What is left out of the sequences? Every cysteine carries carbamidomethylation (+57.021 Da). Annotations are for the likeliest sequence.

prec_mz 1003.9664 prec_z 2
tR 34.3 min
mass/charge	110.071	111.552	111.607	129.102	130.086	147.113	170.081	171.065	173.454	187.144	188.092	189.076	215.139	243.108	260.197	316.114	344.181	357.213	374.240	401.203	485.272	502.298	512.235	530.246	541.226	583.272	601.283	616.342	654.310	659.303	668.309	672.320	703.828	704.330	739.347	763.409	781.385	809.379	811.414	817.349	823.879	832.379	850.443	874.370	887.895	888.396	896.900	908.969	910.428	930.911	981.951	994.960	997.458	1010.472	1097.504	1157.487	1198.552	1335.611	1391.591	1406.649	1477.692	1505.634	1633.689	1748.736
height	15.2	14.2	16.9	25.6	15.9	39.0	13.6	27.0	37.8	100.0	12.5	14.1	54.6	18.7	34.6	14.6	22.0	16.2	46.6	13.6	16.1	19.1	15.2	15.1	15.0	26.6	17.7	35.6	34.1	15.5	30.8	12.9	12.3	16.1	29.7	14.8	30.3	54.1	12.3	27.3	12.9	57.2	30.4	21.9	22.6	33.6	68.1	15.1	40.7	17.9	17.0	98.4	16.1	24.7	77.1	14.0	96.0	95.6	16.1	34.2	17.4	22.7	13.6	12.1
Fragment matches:
147.11 y1 +K
260.20 y2 +I
374.24 y3 +N
502.30 y4 +Q
616.34 y5 +N
763.41 y6 +F
850.44 y7 +S
1010.47 y8 +C
1097.50 y9 +S
1198.55 y10 +T
1335.61 y11 +H
668.31 y11++
1406.65 y12 +A
703.83 y12++
1477.69 y13 +A
739.35 y13++
832.38 y15++ +GE
896.90 y16++ +E
215.14 b2 +TI
344.18 b3 +E
401.20 b4 +G
530.25 b5 +E
601.28 b6 +A
672.32 b7 +A
809.38 b8 +H
910.43 b9 +T
997.46 b10 +S
1157.49 b11 +C
1391.59 b13 +SF
1505.63 b14 +N
1633.69 b15 +Q
817.35 b15++
874.37 b16++ +N
930.91 b17++ +I
129.10 y1-H2O
130.09 y1-NH3
357.21 y3-NH3
485.27 y4-NH3
659.30 y11-H2O++
887.90 y16-H2O++
512.24 b5-H2O
583.27 b6-H2O
654.31 b7-H2O
187.14 a2
781.39 a8
994.96 precursor-H2O++
243.11 internal-NQ
316.11 internal-EGE
110.07 immonium H
704.33 y12++ M+1
888.40 y16-H2O++ M+1
Best hit: TIEGEAAHTSCSFNQNIK
Probability correct: 0.99
Modified residues: only the fixed ones
Molecular formula: C83H131N25O31S
Error: +0.9 ppm
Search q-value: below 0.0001
Source protein: Methyltransferase (SMUL_2098, A0AA86DYL3)
Species: Sulfurospirillum multivorans
Observed mass: 2005.918 Da

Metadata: Organisms in this study: Sulfurospirillum multivorans and Sulfurospirillum cavolei NBRC 109482. Cells lysed by bead mill; crude extract run briefly into SDS gel, band excised, reduced, alkylated, trypsin digested, ZipTip desalted; nano-LC C18 90 min gradient, Orbitrap Fusion DDA with HCD. Sample details: material: cells; extract: crude extract, short SDS gel cleanup. Enzyme: trypsin. Measured on Orbitrap Fusion (HCD).